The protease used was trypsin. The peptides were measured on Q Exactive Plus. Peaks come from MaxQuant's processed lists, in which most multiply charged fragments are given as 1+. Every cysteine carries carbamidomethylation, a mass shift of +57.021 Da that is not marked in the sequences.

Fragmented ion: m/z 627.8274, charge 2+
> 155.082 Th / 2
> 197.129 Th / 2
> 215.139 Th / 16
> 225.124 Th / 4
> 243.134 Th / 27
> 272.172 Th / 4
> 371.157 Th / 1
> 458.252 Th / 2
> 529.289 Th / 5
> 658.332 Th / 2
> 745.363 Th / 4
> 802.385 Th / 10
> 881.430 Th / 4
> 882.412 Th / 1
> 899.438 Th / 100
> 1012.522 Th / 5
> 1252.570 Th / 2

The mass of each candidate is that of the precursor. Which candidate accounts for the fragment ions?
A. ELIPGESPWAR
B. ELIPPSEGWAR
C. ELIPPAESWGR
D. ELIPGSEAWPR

Candidate D, ELIPGSEAWPR. In terms of matched b and y ions, the counts are 6 for A, 4 for B, 4 for C and 9 for D.

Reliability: confident, 99%
Identified fragments: {"int(PG)": 155.082, "a2": 215.139, "b2-H2O": 225.124, "b2": 243.134, "y2": 272.172, "int(PGSE)": 371.157, "y3": 458.252, "y4": 529.289, "y5": 658.332, "y6": 745.363, "y7": 802.385, "y8-H2O": 881.430, "y8-NH3": 882.412, "y8": 899.438, "y9": 1012.522}